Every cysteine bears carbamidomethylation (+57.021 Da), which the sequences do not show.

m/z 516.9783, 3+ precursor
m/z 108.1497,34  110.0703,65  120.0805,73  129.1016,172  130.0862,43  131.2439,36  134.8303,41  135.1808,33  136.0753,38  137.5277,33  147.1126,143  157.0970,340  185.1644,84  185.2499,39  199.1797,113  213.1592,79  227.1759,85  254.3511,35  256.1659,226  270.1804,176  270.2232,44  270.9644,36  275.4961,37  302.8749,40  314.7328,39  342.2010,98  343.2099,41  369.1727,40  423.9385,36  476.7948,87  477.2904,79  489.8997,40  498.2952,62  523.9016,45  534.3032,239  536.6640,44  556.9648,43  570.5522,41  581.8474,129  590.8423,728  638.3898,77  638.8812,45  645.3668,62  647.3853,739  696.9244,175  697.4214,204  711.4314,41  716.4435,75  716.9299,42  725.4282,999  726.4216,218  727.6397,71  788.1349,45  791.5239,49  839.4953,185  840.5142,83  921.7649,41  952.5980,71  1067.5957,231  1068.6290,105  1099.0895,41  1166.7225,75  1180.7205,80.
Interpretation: VGVLLDILQRTGHK (confident)
Modified residues: none; Theoretical neutral mass: 1547.9148 Da; Mass error: -1.1 ppm; Explained intensity: 69%; Bonds covered: 8 of 13; From protein: Caspase recruitment domain-containing protein 9 (CARD9, Q9H257); Location: 61-74; Protein's organism: Homo sapiens; Observed mass: 1547.913 Da
Ion assignments:
110.0703  imm(H)
129.1016  a2
130.0862  y1-17
147.1126  y1
157.0970  b2
185.1644  int. VL-28
199.1797  int. LL-28
213.1592  int. VL
227.1759  int. LL
256.1659  b3
270.1804  int. GVL
342.2010  int. LLD
476.7948  y8(2+)
534.3032  y9(2+)
590.8423  y10(2+)
638.8812  y11-17(2+)
647.3853  y11(2+)
696.9244  y12(2+)
697.4214  y12(2+) iso1
725.4282  y13(2+)
839.4953  y7
1067.5957  y9

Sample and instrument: organism=Homo sapiens. For digestion, trypsin was used. Fragmentation was carried out by HCD.